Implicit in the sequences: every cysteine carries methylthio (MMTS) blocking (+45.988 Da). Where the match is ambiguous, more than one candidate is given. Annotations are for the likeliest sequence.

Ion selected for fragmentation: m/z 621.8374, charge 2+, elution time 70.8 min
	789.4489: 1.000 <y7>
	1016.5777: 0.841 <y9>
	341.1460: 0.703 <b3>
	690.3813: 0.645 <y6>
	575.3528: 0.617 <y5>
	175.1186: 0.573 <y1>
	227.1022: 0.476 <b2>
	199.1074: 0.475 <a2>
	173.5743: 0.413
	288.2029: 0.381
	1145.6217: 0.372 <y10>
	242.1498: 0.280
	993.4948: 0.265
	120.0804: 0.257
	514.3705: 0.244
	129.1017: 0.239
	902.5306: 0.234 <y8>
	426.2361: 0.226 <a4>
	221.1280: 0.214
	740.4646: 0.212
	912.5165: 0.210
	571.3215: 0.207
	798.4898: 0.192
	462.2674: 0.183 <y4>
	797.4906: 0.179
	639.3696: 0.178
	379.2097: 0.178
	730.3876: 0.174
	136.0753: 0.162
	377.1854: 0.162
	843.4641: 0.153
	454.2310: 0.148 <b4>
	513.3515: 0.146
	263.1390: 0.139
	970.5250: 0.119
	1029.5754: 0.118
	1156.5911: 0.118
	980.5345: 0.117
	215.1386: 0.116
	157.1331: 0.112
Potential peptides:
  PENIVDLSLSR: confident
Modified residues: none; Calculated mass: 1241.6616 Da; Intensity explained: 55%; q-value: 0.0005; Observed mass: 1241.660 Da; Peptide ends: one end was not made by the enzyme

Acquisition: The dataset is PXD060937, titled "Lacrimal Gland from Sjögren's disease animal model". Derived from Mus musculus. Conditions of this sample: material: lacrimal gland; strain: BALB/c; health: healthy control; time: 38 weeks of age; extract: urea lysate, S-Trap tryptic digest. Proteolysis: trypsin. For these measurements the instrument was Orbitrap Fusion ETD and fragmentation was done by HCD.